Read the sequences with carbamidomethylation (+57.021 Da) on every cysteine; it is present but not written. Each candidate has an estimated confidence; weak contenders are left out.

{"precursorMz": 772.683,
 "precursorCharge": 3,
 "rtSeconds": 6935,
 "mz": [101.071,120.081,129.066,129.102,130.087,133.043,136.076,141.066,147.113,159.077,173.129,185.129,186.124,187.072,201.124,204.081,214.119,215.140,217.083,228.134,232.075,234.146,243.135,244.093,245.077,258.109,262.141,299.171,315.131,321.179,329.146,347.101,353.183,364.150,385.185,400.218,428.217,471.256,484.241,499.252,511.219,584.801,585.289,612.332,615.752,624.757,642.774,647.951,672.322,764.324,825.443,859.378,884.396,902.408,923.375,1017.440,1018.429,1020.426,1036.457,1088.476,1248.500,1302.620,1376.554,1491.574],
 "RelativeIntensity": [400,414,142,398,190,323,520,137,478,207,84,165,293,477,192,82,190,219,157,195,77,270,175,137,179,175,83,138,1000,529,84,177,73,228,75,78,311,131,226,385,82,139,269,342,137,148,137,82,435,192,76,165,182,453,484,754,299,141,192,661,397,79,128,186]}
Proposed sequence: GEQIALNVDGACADETSTYSSK
Confidence in the match: near certain, 99%
PTMs: only the fixed ones
Backbone bonds with an ion: 17 of 21
Protein's organism: Homo sapiens
Neutral mass: 2315.027 Da
Residues the ladder does not order: G1-E2, N7-V8, G10-A11, E15-T16
Fragment annotation:
147.113 y1
234.146 y2
321.179 y3
484.241 y4
585.289 y5
672.322 y6
902.408 y8
1017.440 y9
1088.476 y10
1248.500 y11
624.757 y11++
1376.554 y13
187.072 b2
315.131 b3
428.217 b4
499.252 b5
612.332 b6
825.443 b8
129.102 y1-H2O
130.087 y1-NH3
884.396 y8-H2O
615.752 y11-H2O++
159.077 a2
400.218 a4
471.256 a5
129.066 int. GA
185.129 int. IA
186.124 int. NV-CO
204.081 int. AC-CO
214.119 int. NV
217.083 int. DE-CO
228.134 int. LN
232.075 int. AC
244.093 int. DGA
245.077 int. DE
258.109 int. EQ
299.171 int. ALN
329.146 int. NVD
347.101 int. CAD
101.071 imm Q
133.043 imm C(cam)
136.076 imm Y

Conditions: Taxon: Homo sapiens. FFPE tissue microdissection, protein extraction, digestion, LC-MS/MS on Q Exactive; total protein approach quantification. Recorded for this sample: material: colorectal tissue, microdissected cells (FFPE); clinical group: adenoma. Protein cleavage by trypsin. How were the ions fragmented? By HCD.